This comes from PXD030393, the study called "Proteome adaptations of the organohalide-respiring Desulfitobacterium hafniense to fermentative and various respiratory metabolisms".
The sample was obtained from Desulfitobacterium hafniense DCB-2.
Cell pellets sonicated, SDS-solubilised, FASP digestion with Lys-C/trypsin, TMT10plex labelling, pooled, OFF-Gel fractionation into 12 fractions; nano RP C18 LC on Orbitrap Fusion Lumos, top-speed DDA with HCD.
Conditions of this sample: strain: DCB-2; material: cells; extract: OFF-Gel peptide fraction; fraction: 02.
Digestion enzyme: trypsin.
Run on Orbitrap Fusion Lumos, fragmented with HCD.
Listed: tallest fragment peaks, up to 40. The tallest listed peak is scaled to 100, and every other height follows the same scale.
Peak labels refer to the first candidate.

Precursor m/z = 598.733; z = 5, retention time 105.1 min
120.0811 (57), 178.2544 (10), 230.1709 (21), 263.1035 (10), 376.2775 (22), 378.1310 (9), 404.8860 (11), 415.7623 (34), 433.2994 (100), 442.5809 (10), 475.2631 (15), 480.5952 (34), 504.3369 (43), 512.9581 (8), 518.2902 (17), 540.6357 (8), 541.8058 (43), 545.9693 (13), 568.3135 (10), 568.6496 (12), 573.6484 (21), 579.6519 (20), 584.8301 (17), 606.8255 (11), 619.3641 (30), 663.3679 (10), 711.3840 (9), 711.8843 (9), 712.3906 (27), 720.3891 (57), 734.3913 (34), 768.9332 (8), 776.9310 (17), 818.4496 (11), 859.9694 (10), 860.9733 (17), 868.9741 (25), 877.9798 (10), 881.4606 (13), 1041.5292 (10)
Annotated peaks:
| m/z | ion |
|---|---|
| 376.2775 | y1 +K(+229.16) |
| 433.2994 | y2 +G |
| 504.3369 | y3 +A |
| 619.3641 | y4 +D |
| 734.3913 | y5 +D |
| 881.4606 | y6 +F |
| 415.7623 | b3²⁺ +(+229.16)-QK(+229.16)D |
| 606.8255 | b6²⁺ +H(+15.99)DN |
| 404.8860 | b6³⁺ |
| 663.3679 | b7²⁺ +L |
| 442.5809 | b7³⁺ |
| 720.3891 | b8²⁺ +N |
| 480.5952 | b8³⁺ |
| 776.9310 | b9²⁺ +I |
| 518.2902 | b9³⁺ |
| 877.9798 | b11²⁺ +TT |
| 711.3840 | b8-H2O²⁺ |
| 818.4496 | b10-H2O²⁺ |
| 868.9741 | b11-H2O²⁺ |
| 263.1035 | int FD |
| 378.1310 | int FDD |
| 120.0811 | F immonium |
| 230.1709 | intact tag |
| 711.8843 | b8-H2O²⁺+i |
Call: (+229.16)-QK(+229.16)DH(+15.99)DNLNITTVAALFDDAGK(+229.16) (confidence 0.50); or other (confidence 0.50)
Neutral mass: 2988.629 Da